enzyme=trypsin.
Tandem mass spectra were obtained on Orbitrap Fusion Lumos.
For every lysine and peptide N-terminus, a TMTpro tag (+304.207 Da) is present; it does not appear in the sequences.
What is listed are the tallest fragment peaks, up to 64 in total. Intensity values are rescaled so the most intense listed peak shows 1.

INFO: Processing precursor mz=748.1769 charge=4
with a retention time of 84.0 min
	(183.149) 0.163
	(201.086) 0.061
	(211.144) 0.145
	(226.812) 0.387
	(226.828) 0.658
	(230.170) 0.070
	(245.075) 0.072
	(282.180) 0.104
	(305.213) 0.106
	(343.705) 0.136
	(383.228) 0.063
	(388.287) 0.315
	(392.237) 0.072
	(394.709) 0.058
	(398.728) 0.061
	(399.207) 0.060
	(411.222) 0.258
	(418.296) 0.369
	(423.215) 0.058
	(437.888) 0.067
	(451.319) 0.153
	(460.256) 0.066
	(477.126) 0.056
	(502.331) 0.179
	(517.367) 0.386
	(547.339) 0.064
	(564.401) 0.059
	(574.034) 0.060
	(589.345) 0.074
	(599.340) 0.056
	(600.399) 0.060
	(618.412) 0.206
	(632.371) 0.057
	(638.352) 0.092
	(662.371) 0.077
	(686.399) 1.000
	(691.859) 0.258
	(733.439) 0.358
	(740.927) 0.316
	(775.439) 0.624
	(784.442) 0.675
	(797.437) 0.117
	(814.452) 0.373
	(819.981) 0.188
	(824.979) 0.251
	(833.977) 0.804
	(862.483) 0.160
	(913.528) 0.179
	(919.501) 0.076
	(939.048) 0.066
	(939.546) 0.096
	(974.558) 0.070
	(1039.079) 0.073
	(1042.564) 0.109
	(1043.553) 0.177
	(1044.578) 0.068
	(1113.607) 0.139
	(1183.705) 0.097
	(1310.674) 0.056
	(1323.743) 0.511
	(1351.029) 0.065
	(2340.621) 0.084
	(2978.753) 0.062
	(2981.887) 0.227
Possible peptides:
#1 LVTDEGEKSVPLAEVQPGMLLR: secure, 99%
PTMs: only the fixed ones
Formula: C120[13C]14H227N29[15N]4O40S
Share of listed intensity explained: 69%
Measured neutral mass: 2988.678 Da
Order taken from the database: E7-K8, P11-L12, G18-R22
Peak labels:
* 183.149 = internal-PL-CO
* 201.086 = internal-AE
* 211.144 = internal-PL
* 245.075 = internal-DE
* 282.180 = internal-PLA
* 305.213 = whole tag
* 343.705 = y6++
* 399.207 = internal-PGML
* 411.222 = internal-PLAE
* 418.296 = b1+
* 517.367 = b2+
* 589.345 = y5+
* 600.399 = b3-H2O+
* 618.412 = b3+
* 638.352 = internal-PLAEVQ
* 662.371 = y12++
* 686.399 = y6+
* 733.439 = b4+
* 740.927 = b8++
* 775.439 = b9-H2O++
* 784.442 = b9++
* 797.437 = y7-NH3+
* 814.452 = y7+
* 824.979 = b10-H2O++
* 833.977 = b10++
* 862.483 = b5+
* 913.528 = y8+
* 919.501 = b6+
* 939.048 = b12++
* 939.546 = b12++ 13C
* 974.558 = b13++
* 1039.079 = b14++
* 1042.564 = y9+
* 1113.607 = y10+
* 1323.743 = y12+